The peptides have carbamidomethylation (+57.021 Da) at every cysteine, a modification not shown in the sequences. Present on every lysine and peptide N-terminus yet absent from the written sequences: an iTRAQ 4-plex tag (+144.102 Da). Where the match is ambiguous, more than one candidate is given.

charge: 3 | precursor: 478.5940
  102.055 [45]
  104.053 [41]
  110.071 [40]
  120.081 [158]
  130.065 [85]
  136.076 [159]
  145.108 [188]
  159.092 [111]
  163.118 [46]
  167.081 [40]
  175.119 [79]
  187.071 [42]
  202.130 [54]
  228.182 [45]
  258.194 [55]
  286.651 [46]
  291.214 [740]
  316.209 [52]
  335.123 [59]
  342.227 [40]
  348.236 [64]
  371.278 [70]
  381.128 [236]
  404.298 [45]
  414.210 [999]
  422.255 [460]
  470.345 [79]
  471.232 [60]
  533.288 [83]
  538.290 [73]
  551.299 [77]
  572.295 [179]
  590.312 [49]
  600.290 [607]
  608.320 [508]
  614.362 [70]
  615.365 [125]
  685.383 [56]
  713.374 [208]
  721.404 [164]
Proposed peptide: GPDWILGEMK
Conf.: 99%
Mods: only the fixed ones; Chemical formula: C60[13C]6H104N14[15N]2O17S; Precursor mass error: -1.8 ppm; Intensity explained: 73%; Bonds covered: 8 of 9; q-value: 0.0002; Protein: NADH dehydrogenase [ubiquinone] flavoprotein 1, mitochondrial (Ndufv1, Q91YT0); Position in protein: 72-81; Organism: Mus musculus
Fragment matches:
y(1)	291.214
y(2)	422.255
y(3)	551.299
y(4)	608.320
y(5)	721.404
b(1)	202.130
b(3)	414.210
b(4)	600.290
b(5)	713.374
y(3)-H2O	533.288
y(4)-H2O	590.312
a(4)	572.295
a(5)	685.383
internal-GE	187.071
Imm-E	102.055
Imm-M	104.053
Imm-W	159.092
tag ion	145.108

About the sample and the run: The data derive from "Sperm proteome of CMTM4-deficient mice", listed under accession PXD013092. The sample is from Mus musculus. Sample conditions: material: sperm; itraq mix: Cmtm4 knockout and wild type. Proteins were digested with trypsin. These spectra were measured on Q Exactive.